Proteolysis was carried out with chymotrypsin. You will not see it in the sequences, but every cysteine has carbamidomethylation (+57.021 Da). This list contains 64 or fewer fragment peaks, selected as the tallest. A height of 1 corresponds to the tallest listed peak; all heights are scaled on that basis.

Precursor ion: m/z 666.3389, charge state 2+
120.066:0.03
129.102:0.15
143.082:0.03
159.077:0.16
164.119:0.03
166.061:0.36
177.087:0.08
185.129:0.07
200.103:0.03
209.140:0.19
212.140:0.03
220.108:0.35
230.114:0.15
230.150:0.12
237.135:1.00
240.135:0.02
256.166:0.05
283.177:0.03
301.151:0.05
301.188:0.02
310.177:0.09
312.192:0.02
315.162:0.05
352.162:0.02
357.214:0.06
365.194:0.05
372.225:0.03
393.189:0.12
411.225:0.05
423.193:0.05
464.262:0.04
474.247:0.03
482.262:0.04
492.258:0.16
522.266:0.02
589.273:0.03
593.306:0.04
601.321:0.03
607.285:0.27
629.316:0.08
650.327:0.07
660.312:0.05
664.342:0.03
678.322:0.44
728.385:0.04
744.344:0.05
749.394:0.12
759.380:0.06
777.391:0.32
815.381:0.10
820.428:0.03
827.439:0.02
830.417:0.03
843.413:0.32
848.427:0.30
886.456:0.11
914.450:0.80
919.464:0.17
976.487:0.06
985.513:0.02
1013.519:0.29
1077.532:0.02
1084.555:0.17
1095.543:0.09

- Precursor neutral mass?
  Taking the proton mass 1.00728 off the m/z and then multiplying by 2 gives 1330.663 Da.

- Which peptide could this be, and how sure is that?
  VHPSAHVDAVAAGT (prob. 0.99)

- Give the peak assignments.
  b2 (237.14), b9 (914.45), b8 (843.41), b10 (1013.52), int. PSAHVD (607.29), a2 (209.14), b11 (1084.56), b5 (492.26), y2-H2O (159.08), y3-H2O (230.11), int. HPSA (393.19), a9 (886.46), y12 (1095.54), y2 (177.09), b6 (629.32), y4-H2O (301.15), a5 (464.26), b7 (728.39), y1 (120.07), a6 (601.32), b5-H2O (474.25), int. AA (143.08), int. AAG (200.10), int. HVD (352.16), y12-H2O (1077.53)

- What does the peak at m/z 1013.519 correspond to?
  mz=1013.519; ion=b10; description=the first 10 residues (VHPSAHVDAV), charge 1+